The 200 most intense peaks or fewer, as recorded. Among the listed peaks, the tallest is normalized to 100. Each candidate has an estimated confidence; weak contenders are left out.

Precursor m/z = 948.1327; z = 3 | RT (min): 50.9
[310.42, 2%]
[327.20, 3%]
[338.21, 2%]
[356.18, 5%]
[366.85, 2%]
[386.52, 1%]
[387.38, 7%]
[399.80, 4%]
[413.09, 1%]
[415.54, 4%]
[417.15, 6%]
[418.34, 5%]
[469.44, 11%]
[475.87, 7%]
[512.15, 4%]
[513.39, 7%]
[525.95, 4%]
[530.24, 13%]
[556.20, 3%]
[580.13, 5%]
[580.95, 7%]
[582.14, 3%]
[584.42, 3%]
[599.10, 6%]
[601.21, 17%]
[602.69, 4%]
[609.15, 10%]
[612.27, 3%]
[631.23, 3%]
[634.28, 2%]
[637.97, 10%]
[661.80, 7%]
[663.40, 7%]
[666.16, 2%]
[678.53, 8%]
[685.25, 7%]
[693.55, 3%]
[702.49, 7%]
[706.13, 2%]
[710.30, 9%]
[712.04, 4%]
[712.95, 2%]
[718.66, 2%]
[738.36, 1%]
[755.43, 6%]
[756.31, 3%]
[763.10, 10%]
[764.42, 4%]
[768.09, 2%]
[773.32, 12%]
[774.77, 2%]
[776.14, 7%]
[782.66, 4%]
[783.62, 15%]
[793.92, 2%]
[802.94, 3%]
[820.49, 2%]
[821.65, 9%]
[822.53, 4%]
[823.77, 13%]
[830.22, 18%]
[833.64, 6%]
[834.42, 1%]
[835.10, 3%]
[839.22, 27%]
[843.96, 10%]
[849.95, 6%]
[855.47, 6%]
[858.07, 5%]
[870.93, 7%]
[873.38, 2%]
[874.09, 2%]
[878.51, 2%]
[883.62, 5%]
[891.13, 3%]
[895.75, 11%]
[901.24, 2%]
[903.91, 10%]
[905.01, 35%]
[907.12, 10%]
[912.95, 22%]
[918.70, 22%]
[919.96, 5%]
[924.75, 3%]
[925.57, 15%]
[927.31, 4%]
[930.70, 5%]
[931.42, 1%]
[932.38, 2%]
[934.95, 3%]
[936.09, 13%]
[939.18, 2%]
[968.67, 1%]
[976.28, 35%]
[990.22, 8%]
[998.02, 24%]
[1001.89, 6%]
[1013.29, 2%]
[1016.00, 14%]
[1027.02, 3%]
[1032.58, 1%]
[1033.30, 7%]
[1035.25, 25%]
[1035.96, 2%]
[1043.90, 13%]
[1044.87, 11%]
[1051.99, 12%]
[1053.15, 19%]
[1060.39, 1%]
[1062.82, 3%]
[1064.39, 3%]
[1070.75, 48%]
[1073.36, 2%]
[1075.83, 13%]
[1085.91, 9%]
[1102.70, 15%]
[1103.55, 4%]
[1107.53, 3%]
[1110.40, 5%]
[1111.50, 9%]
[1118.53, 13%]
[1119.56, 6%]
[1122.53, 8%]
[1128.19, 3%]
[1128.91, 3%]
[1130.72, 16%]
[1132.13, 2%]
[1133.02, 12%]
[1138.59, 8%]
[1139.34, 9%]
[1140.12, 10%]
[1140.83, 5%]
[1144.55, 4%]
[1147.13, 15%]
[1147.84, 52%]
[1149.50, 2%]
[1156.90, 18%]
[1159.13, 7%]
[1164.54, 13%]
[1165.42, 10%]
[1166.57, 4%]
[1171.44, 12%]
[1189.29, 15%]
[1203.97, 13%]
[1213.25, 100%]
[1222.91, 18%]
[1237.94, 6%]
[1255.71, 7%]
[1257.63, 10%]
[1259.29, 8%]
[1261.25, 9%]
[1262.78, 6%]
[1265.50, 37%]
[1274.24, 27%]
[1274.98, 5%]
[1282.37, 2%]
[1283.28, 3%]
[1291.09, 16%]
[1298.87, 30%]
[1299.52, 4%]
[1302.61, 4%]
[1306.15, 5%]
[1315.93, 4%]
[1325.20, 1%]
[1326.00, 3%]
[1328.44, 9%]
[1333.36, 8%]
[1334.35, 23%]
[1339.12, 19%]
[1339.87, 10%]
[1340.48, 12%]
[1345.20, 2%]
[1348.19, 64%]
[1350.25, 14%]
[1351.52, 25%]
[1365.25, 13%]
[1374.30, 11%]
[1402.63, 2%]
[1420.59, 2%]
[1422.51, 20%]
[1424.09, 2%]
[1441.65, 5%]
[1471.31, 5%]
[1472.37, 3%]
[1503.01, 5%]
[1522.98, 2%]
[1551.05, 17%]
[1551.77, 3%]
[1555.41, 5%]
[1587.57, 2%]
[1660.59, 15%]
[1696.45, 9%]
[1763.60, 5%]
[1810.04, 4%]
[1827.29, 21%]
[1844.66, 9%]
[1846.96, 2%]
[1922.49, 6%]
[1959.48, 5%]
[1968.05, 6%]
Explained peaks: y4 417.15, y5 530.24, y6 601.21, y8 773.32, y13 1420.59, y16^2 895.75, b6 710.30, b7 839.22, b11 1351.52, b12 1422.51, b18^2 1070.75, b20^2 1156.90, b21^2 1213.25, b23^2 1298.87, y11-17 1111.50, y23-18^2 1265.50, b20-18^2 1147.84, b9-17 or b17^2 1035.25
Likeliest peptide: MYATDQENVLWAEYLNQATALNGVK (prob. 0.99)
Mods: none
Chemical formula: C126H192N32O41S
Precursor mass error: +4.2 ppm
Share of listed intensity explained: 25%
Cleavages seen: 11 of 24
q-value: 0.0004
Species: Trichococcus patagoniensis
Order taken from the database: M1-Q6, N8-V9, L10-W11, E13-Q17, N22-G23, V24-K25

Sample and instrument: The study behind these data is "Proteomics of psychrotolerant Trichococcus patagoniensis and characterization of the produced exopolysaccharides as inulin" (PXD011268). The sample material stems from Trichococcus patagoniensis. The protease here was trypsin. Instrument = LTQ Orbitrap; fragmentation = CID. Fragments were measured at unit resolution, so match them within 0.5 m/z.